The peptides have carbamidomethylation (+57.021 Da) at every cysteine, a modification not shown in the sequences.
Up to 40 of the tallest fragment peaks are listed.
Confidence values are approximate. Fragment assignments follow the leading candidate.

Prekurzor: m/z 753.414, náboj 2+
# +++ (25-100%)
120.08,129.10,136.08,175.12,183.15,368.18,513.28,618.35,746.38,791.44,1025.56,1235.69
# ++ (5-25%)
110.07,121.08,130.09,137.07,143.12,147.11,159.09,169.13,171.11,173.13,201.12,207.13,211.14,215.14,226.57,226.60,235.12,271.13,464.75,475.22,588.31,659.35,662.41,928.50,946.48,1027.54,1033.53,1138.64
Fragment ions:
y1 175.12
y5 662.41
y6 791.44
y7 928.50
y7(2+) 464.75
y8 1025.56
y8(2+) 513.28
y9 1138.64
y10 1235.69
y10(2+) 618.35
b2 271.13
b3 368.18
internal IP-CO 183.15
internal PH-CO 207.13
internal IP 211.14
internal PH 235.12
imm(H) 110.07
imm(F) 120.08
Proposed peptide: (fo)-EIPLPHEFILNR - fairly confident
Modifications: formylation on the N-terminus
Calculated monoisotopic mass: 1504.8038 Da
Explained intensity: 62%
Backbone bonds with an ion: 7 of 11
Precursor neutral mass: 1504.813 Da

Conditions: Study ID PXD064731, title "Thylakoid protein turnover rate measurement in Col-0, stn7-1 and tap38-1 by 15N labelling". The sample originates from Arabidopsis thaliana. Experimental condition: strain: Col-0; genotype: wild type; treatment: 15N metabolic labelling. Proteins were digested with trypsin. The fragmentation method was HCD, and the measurements were made on Orbitrap Exploris 240.